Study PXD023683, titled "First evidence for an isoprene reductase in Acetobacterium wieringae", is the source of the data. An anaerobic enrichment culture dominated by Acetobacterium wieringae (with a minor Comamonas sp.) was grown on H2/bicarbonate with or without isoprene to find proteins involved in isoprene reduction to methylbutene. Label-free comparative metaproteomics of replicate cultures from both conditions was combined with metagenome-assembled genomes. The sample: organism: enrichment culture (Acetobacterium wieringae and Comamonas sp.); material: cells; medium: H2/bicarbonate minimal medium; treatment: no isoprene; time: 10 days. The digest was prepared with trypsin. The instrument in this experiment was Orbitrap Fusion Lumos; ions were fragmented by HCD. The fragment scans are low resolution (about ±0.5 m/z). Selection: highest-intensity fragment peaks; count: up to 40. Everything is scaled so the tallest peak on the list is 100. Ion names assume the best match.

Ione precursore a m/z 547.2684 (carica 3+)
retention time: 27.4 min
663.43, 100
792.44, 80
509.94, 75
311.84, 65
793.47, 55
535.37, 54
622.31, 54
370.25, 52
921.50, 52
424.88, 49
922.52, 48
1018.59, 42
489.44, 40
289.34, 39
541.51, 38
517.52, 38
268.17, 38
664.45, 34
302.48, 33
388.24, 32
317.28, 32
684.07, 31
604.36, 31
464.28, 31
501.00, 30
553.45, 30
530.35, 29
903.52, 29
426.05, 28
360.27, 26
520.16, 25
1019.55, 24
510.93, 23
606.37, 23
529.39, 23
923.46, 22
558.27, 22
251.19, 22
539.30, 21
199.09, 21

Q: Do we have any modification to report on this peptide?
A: Yes, modified as follows: oxidation on M4.

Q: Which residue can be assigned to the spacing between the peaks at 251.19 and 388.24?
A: Here the gap is 137.05, a match for histidine (H) with its residue mass of 137.06.

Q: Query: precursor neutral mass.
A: Result 1638.783 Da; calc: (m/z − 1.00728) × 3.

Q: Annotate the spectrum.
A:
mz,ion
251.19,b2
268.17,b4++ or y5++
311.84,b5++
317.28,y3
360.27,a3 or b6++
370.25,b3-H2O
388.24,b3
424.88,b7++
464.28,y4
489.44,b8++
509.94,y10++
535.37,y5
541.51,precursor-H2O+++
553.45,y11++ or b10++
606.37,y6
622.31,b5
663.43,y7
664.45,y7 iso1
792.44,y8
903.52,y9-H2O
921.50,y9
1018.59,y10
1019.55,y10 iso1

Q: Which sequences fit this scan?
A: HIHM(ox)SPEEGAAFGLK
Estimated probability: 99%

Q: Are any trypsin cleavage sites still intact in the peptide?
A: Missed cleavages: none.

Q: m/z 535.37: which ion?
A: m/z 535.37: y5, the last 5 residues (AFGLK), charge 1+.

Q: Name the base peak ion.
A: m/z 663.43 is identified as y7, representing the last 7 residues (GAAFGLK), charge 1+.

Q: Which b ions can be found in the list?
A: b2, b3, b5, b7 and b8.